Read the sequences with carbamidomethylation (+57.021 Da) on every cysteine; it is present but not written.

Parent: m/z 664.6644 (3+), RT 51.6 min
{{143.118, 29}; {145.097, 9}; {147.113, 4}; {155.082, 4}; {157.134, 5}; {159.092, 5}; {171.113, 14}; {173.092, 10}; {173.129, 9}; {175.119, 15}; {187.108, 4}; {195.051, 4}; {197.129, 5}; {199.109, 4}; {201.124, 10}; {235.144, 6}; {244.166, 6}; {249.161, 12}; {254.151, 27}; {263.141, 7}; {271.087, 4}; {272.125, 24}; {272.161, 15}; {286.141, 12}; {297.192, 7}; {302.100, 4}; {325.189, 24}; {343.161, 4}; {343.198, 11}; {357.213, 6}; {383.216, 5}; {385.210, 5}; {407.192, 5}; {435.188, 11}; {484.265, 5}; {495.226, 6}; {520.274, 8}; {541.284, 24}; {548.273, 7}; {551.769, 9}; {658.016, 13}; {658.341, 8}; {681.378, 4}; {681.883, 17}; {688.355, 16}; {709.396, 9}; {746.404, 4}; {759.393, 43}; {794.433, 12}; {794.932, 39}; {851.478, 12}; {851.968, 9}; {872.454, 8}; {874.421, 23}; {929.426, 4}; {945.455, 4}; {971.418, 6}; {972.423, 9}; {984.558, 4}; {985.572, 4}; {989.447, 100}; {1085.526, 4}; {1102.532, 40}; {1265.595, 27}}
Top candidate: GLTALGDVYIN[Deamidated]DAFGTAHR [almost certain]
PTMs: deamidation on N11
Calculated mass: 1990.9749 Da
Explained intensity: 69%
Backbone bonds with an ion: 13 of 18
Neutral mass: 1990.971 Da
Interpreted peaks:
| m/z | ion |
|---|---|
| 143.12 | a2 |
| 145.10 | int TA-CO |
| 155.08 | int TA-H2O |
| 171.11 | b2 |
| 173.09 | int TA |
| 175.12 | y1 |
| 235.14 | int VY-CO |
| 244.17 | a3 |
| 254.15 | b3-H2O |
| 263.14 | int VY |
| 272.13 | int GDV |
| 272.16 | b3 |
| 286.14 | int LGD |
| 302.10 | int N[Deamidated]DA |
| 325.19 | b4-H2O |
| 343.20 | b4 |
| 383.22 | y3 |
| 385.21 | int LGDV |
| 435.19 | int GDVY |
| 484.27 | y4 |
| 495.23 | y9 2+ |
| 541.28 | y5 |
| 551.77 | y10 2+ |
| 688.36 | y6 |
| 709.40 | b8-H2O |
| 759.39 | y7 |
| 872.45 | b9-H2O |
| 874.42 | y8 |
| 972.42 | y9-NH3 |
| 989.45 | y9 |
| 1102.53 | y10 |
| 1265.60 | y11 |

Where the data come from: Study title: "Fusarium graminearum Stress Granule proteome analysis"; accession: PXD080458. Sample source (organism): Fusarium graminearum. Experimental condition: extract: stress granule-enriched fraction. Cleavage enzyme: trypsin. The mass spectrometer was Q Exactive.